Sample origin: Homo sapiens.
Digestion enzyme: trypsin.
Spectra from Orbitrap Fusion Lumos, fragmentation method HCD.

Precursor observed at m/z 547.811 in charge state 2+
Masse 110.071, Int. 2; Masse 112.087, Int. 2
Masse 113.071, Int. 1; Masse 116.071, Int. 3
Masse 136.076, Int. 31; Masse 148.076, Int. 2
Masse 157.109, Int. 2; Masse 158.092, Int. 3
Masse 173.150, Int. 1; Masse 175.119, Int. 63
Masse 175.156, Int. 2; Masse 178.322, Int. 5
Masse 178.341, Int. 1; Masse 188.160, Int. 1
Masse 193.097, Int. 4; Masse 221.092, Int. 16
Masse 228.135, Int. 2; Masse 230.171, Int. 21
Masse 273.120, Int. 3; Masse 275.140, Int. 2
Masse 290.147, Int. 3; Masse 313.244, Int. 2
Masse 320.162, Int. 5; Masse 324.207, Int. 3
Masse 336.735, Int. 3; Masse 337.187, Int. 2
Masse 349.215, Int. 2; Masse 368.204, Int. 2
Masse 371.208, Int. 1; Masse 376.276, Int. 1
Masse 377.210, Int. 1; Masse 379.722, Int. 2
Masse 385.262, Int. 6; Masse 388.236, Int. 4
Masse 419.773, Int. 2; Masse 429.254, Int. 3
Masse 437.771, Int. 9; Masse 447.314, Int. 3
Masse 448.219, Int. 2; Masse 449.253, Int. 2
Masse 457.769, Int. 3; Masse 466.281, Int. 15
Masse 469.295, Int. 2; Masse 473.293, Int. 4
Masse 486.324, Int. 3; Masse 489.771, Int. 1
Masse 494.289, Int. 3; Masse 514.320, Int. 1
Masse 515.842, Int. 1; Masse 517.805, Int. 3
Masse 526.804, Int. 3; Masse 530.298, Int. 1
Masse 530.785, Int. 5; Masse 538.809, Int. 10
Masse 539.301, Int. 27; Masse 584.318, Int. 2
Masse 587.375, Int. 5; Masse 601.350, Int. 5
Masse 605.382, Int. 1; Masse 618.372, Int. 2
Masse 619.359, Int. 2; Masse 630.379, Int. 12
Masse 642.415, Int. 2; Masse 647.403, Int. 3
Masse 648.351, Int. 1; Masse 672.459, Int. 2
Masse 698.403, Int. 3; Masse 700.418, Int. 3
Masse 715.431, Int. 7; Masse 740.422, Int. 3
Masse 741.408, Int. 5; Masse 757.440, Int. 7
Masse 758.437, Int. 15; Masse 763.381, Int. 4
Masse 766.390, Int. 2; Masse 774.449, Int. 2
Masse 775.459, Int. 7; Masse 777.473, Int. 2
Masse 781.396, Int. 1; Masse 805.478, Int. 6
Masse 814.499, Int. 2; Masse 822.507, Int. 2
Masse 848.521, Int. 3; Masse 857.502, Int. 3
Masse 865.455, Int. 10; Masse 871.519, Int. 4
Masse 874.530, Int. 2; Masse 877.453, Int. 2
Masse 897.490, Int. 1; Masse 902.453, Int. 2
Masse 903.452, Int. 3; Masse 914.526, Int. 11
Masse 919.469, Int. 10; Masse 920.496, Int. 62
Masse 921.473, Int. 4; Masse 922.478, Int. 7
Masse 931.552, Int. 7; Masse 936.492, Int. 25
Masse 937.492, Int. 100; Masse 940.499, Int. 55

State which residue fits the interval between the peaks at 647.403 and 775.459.
It works out to 128.056, which fits glutamine (Q) (residue mass 128.059).

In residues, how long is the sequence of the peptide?
Residue count: 7.

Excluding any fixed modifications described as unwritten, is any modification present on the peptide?
Yes. What should be reported: a TMT 6/10/11-plex tag on K5.

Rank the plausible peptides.
YGVQK[+229.1629]DR
Estimated probability: 99%

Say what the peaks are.
- imm. R-NH3, 112.087
- imm. Y, 136.076
- y1-H2O+, 157.109
- y1-NH3+, 158.092
- y1+, 175.119
- a2+, 193.097
- b2+, 221.092
- internal VQ, 228.135
- whole tag, 230.171
- y2-NH3+, 273.120
- y2+, 290.147
- b3+, 320.162
- y4-NH3++, 379.722
- y4++, 388.236
- y5-NH3++, 429.254
- y5++, 437.771
- b4+, 448.219
- y6-NH3++, 457.769
- y6++, 466.281
- internal K[+229.1629]D, 473.293
- internal QK[+229.1629], 486.324
- precursor-H2O++, 538.809
- precursor-NH3++, 539.301
- internal QK[+229.1629]D, 601.350
- y3-NH3+, 630.379
- internal GVQK[+229.1629], 642.415
- y3+, 647.403
- internal VQK[+229.1629]D, 700.418
- y4-NH3+, 758.437
- y4+, 775.459
- b5+, 805.478
- y5-NH3+, 857.502
- y5+, 874.530
- y6-NH3+, 914.526
- b6+, 920.496
- y6+, 931.552